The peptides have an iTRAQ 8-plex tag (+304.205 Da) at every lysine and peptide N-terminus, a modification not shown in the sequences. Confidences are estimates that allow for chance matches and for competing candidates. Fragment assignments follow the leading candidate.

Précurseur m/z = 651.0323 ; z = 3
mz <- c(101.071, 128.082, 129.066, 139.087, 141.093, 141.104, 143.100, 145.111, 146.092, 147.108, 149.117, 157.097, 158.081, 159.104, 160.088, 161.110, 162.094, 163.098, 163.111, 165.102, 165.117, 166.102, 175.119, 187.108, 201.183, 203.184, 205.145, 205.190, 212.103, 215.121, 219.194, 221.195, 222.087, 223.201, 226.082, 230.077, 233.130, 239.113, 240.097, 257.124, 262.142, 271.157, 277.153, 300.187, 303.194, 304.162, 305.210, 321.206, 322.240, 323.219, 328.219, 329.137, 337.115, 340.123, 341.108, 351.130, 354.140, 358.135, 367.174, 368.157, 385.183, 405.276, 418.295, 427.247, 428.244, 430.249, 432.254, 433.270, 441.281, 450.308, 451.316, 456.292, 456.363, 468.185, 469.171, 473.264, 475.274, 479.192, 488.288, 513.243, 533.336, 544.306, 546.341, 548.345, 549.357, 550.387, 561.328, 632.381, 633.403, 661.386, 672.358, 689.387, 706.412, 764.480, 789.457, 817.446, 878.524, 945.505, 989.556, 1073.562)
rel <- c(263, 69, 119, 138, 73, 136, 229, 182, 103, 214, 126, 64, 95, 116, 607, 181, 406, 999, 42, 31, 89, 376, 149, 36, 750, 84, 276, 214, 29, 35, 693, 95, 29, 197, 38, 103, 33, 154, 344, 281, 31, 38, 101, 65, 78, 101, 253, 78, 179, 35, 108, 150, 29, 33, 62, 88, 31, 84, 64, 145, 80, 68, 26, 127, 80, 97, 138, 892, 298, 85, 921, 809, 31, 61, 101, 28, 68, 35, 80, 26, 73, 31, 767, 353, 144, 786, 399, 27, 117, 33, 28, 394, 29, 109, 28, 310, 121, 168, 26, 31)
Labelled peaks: y1 +K 451.316 | y2 +V 550.387 | y4 +DV 764.480 | y5 +N 878.524 | b1 +Q 433.270 | b2 +Q 561.328 | b3 +Q 689.387 | b4 +Q 817.446 | b5 +Q 945.505 | b6 +Q 1073.562 | y6-NH3 989.556 | b2-NH3 544.306 | b3-NH3 672.358 | a1 405.276 | a2 533.336 | a3 661.386 | int(QND) 358.135 | int(QQQ) 385.183 | int(QQQQ) 513.243 | immonium Q 101.071 | cleaved tag 305.210
Proposed peptide: QQQQQQNDVVK
Match probability: 99%
PTMs: only the fixed ones
Chemical formula: C68[13C]14H139N25[15N]2O27
Theoretical neutral mass: 1950.0744 Da
Mass error: +0.3 ppm
Explained intensity: 28%
Backbone bonds with an ion: 9 of 10
Protein match: Ras-related protein Rab-35 (A0A3Q1EQ32)
Residues: 179-189
Species: Acanthochromis polyacanthus
Neutral mass: 1950.075 Da
Residues whose order the peaks leave open: D8-V9

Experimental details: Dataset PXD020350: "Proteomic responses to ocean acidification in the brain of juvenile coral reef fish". Sample: Acanthochromis polyacanthus. Recorded for this sample: material: whole brain; time: juvenile, 5 weeks old; extract: protein, tryptic peptides, SCX fractionated; mixed channels: control and elevated CO2 (short-term, long-term, inter-generational) for sensitive and tolerant parental phenotypes. The proteins underwent trypsin digestion. Recorded on Q Exactive HF.